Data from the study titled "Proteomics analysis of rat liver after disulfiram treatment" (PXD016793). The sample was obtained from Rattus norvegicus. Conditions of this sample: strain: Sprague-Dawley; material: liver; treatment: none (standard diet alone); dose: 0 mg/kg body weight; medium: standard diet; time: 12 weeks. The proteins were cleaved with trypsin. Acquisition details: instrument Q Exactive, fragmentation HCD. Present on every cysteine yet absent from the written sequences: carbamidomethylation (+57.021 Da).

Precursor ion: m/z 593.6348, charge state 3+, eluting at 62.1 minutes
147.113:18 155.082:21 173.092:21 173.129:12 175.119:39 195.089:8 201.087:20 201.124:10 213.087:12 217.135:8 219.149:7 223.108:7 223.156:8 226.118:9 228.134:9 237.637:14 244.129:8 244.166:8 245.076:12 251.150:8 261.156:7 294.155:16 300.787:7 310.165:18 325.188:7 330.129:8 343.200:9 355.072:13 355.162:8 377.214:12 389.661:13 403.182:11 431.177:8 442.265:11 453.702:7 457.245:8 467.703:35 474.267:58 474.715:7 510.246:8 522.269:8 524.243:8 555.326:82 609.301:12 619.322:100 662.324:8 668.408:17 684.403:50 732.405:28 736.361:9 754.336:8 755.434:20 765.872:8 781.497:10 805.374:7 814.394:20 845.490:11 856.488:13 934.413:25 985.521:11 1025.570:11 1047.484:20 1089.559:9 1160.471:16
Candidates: {"VGHSTAHDEIIPM[Oxidation]SIR": 0.99}
Precursor mass error: +2.5 ppm; Explained intensity: 40%; Protein: Malectin (Mlec, Q5FVQ4); Protein positions: 158-173; Taxon: Rattus norvegicus; Observed mass: 1777.883 Da; Residues the ladder does not order: V1-H3, S4-H7, M13-I15
Peak assignments:
175.119: y1
522.269: y4
619.322: y5
310.165: y5 2+
732.405: y6
845.490: y7
1089.559: y9
294.155: b3
403.182: b8 2+
467.703: b9 2+
1047.484: b10
524.243: b10 2+
555.326: y5-CH4SO
668.408: y6-CH4SO
781.497: y7-CH4SO